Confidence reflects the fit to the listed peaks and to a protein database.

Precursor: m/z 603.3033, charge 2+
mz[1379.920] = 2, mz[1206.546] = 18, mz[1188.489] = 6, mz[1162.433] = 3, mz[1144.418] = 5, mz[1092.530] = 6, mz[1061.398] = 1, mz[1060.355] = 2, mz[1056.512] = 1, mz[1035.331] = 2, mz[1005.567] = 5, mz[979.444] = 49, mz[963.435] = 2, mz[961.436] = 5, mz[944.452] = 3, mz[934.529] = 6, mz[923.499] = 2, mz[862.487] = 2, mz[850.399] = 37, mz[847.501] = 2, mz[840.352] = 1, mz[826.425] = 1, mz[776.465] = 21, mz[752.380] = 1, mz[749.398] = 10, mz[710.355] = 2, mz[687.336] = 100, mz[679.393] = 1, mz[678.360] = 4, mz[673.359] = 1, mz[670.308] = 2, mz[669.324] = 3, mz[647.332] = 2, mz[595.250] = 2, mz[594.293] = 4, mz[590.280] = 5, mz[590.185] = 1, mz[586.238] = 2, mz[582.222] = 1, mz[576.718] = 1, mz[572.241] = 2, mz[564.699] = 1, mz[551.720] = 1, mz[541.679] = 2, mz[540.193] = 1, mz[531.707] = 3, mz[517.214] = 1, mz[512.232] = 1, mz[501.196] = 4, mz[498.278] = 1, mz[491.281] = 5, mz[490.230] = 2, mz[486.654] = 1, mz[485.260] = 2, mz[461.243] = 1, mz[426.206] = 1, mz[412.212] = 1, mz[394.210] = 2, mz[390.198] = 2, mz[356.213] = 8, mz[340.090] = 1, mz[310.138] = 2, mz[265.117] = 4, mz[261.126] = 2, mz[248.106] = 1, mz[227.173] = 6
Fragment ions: 461.243 -> y5; 590.280 -> y6 +E; 687.336 -> y7 +P; 850.399 -> y8 +Y; 979.444 -> y9 +E; 490.230 -> y9^2; 1092.530 -> y10 +L; 227.173 -> b2 +LL; 356.213 -> b3 +E; 669.324 -> y7-18; 670.308 -> y7-17; 961.436 -> y9-18; 594.293 -> precursor-18^2
Peptide candidates:
- LLEYPEAGGTR (prob. 99%)
Modified residues: none | Elemental formula: C53H84N14O18 | Monoisotopic mass: 1204.6088 Da | Error: -13.9 ppm | Matched intensity: 59% | Bond coverage: 6 of 10 | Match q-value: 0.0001 | Protein match: Hydroxyphenylpyruvate reductase (PDIGIT_LOCUS14311, A0A9W4XUH6) | Species: Periconia digitata | Measured neutral mass: 1204.592 Da | Stretches of unproven order: A7-R11
Likely interfering peptide: SIASAPPQPPIK (2+, m/z 603.34): 776.465 -> y7; 847.501 -> y8; 934.529 -> y9; 1005.567 -> y10

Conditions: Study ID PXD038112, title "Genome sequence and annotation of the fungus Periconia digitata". The sample was obtained from Periconia digitata. Enzyme: trypsin. The instrument used was timsTOF Pro.